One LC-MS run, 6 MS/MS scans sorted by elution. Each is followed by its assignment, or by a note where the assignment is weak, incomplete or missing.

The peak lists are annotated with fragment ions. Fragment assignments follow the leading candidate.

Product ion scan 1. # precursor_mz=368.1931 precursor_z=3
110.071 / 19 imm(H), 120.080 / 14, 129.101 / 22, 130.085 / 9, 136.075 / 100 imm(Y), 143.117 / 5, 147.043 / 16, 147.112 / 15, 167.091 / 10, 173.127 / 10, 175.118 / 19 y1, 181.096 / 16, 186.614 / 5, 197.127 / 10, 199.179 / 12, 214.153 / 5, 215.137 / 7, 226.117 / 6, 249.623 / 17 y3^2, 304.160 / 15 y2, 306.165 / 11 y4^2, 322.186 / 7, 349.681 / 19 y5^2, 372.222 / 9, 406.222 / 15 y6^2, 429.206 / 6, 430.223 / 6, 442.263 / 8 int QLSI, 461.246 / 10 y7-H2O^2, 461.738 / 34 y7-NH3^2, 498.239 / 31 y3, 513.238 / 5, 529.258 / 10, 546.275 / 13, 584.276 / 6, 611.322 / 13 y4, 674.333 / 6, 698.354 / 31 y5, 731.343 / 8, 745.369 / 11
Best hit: YQLSIH(cam)ER
Confidence: fair
Runners-up: none in contention

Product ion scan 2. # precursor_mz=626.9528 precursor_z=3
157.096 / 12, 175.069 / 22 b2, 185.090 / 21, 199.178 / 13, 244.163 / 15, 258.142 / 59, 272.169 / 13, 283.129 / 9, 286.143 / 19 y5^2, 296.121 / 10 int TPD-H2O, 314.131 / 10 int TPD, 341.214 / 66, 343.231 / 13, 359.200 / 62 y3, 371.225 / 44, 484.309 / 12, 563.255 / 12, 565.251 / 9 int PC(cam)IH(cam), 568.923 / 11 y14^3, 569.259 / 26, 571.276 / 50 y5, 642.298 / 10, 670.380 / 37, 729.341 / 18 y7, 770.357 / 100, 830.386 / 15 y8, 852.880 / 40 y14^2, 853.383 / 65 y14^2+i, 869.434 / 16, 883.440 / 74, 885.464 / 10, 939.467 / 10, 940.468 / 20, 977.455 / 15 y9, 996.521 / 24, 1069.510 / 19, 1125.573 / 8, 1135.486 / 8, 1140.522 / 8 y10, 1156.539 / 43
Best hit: SSPC(cam)IH(cam)YFTGTPDPSR
Confidence: fair
Runners-up: none in contention

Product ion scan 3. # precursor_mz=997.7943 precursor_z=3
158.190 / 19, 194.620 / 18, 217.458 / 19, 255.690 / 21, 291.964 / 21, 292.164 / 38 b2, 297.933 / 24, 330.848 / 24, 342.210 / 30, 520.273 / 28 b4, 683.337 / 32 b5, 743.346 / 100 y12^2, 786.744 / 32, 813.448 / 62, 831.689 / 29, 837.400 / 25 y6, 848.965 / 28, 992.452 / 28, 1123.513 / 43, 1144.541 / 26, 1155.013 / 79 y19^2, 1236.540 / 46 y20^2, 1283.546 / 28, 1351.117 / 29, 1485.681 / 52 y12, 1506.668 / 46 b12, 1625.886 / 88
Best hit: YKVEYPIM(ox)YSTDPEN(deam)GHIFNC(cam)IQR
Confidence: tentative
Runners-up: none in contention

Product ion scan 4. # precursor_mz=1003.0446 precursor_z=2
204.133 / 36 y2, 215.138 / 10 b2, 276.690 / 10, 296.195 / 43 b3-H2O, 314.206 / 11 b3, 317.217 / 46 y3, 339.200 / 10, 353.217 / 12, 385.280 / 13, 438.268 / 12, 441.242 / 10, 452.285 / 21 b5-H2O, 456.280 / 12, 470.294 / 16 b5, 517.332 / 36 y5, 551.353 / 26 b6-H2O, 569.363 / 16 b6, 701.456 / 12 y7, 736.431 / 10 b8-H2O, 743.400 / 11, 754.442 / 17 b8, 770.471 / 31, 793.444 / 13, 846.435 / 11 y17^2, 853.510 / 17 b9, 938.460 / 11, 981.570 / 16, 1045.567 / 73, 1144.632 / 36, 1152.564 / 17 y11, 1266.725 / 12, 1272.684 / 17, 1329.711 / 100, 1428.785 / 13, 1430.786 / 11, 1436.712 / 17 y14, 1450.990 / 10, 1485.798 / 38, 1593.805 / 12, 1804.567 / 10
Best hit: ITVVGVGQVGM(diox)AC(cam)AISILGK
Confidence: good
Runners-up: none in contention
PTMs: dioxidation on M11 and carbamidomethylation on C13
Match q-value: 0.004
Source protein: L-lactate dehydrogenase B chain (LDHB, P07195)
Residues the ladder does not order: I1-T2, V4-G5, G7-Q8, G10-C13, A14-I15, S16-I17, G19-K20

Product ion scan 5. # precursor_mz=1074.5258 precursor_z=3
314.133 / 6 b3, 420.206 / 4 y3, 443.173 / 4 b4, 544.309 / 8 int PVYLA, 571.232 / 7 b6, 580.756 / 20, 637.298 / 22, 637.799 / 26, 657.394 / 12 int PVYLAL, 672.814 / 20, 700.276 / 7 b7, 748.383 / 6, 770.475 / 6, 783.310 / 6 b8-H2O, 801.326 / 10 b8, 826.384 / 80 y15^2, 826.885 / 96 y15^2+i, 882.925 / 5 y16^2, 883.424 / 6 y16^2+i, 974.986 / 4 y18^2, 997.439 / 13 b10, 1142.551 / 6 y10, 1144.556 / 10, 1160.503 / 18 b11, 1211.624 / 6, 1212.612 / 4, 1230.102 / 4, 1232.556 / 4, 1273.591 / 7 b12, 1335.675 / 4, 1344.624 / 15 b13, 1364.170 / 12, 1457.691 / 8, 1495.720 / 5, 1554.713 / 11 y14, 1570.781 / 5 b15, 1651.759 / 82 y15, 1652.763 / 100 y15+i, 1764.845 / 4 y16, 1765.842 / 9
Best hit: SPEEGAETPVYLALLPPDAEGPHGQFVSE(cam)K
Confidence: speculative
Runners-up: SPEEGAETPVYLALLPPDAEGPH(cam)GQFVSEK [speculative]
The peaks do not settle the modification site.

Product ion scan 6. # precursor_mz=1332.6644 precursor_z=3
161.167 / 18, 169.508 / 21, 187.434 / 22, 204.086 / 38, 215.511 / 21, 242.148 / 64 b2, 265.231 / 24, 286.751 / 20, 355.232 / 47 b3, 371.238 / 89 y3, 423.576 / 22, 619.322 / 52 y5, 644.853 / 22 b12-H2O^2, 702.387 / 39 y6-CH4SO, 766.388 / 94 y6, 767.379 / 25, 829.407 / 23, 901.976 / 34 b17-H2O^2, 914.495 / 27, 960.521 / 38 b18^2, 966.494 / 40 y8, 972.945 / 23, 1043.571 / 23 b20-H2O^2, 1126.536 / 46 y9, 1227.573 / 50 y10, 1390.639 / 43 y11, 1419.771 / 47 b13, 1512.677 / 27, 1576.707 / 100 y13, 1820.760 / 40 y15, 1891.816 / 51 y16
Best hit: IQLVTSTPHELSISISNVALADEGEYTC(cam)SIFTM(ox)PVR picked at isotope +1
Confidence: good
Runners-up: none in contention
PTMs: carbamidomethylation on C28 and oxidation on M33
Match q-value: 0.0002
Source protein: Cell adhesion molecule 3 (CADM3, Q8N126)
Residues the ladder does not order: I1-Q2, V4-I13, S14-V18, A19-L20, D22-E23, G24-E25, S29-I30, T32-M33, P34-R36

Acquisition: Sample source (organism): Homo sapiens. Exploratory study of the proteome of neuromelanin granules and the surrounding substantia nigra tissue, isolated by laser microdissection from post-mortem brains of dementia with Lewy bodies cases and healthy controls. Global label-free data-dependent proteomics was validated by targeted parallel reaction monitoring. Digestion: trypsin. MS2 spectra: HCD, acquired on Orbitrap Fusion Lumos.